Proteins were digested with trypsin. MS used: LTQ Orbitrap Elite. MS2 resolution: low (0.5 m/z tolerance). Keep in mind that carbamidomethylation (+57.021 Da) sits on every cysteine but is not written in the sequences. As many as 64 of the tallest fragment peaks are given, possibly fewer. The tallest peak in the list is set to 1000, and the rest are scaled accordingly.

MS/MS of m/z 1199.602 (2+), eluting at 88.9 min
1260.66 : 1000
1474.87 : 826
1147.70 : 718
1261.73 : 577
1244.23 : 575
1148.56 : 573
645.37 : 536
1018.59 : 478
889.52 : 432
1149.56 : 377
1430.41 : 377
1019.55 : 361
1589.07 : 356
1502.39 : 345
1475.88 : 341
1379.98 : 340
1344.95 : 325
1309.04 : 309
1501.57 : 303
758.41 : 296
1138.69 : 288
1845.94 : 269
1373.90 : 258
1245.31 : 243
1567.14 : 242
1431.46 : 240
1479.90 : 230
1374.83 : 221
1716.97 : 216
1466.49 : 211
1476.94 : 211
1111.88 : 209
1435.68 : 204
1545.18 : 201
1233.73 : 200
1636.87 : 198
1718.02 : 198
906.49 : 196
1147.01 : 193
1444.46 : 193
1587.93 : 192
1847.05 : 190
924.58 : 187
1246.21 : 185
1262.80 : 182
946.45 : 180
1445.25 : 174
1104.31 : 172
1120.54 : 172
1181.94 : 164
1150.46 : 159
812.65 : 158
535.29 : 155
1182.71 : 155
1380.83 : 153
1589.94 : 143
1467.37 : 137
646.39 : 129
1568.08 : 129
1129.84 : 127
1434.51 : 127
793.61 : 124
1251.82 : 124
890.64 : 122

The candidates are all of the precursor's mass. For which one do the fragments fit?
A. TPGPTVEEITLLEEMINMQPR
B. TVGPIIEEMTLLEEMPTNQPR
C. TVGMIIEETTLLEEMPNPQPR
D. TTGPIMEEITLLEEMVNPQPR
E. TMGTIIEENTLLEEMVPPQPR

TPGPTVEEITLLEEMINMQPR, labeled A.

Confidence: 99%
Annotated peaks: {"y5": 645.37, "y6": 758.41, "y7": 889.52, "y8": 1018.59, "y9": 1147.70, "y10": 1260.66, "y11": 1373.90, "y12": 1474.87, "y13": 1587.93, "y14": 1716.97, "y15": 1845.94, "b9": 924.58, "b11": 1138.69, "b12": 1251.82, "b13": 1380.83, "b6-H2O": 535.29, "b9-H2O": 906.49, "b12-H2O": 1233.73, "y5 M+1": 646.39, "y7 M+1": 890.64, "y8 M+1": 1019.55, "y9 M+1": 1148.56, "y10 M+1": 1261.73, "y11 M+1": 1374.83, "y12 M+1": 1475.88, "y14 M+1": 1718.02, "y15 M+1": 1847.05}